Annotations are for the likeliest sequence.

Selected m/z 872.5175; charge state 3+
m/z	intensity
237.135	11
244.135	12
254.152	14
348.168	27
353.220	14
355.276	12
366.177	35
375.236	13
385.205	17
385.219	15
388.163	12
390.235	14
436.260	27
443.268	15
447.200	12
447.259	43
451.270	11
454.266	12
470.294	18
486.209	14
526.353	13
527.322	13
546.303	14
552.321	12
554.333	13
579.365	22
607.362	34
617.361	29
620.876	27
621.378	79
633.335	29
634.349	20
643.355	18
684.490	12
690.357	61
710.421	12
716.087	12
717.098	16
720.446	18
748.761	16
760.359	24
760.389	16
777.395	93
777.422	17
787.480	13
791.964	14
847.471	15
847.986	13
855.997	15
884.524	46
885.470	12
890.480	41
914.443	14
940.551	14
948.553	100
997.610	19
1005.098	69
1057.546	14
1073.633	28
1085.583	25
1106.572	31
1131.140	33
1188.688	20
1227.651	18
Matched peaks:
mz,ion
948.55,y17++
1005.10,y18++
884.52,y8+
366.18,int. LDH
607.36,b5+
1131.14,y20++
617.36,y5+
1073.63,y19++
620.88,y11++
579.37,a5+
997.61,y9+
720.45,b6+
470.29,b4+
856.00,y15++
847.47,y15-NH3++
375.24,y3+
787.48,y7+
244.14,y4-NH3++
355.28,b3+
Proposed peptide: LKLDHLGKEVLESRLPGILELSR 99%
Modifications: none
Formula: C117H203N33O34
Precursor error: +5.2 ppm
Precursor neutral mass: 2614.531 Da

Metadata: Enzymatic digestion was performed using trypsin.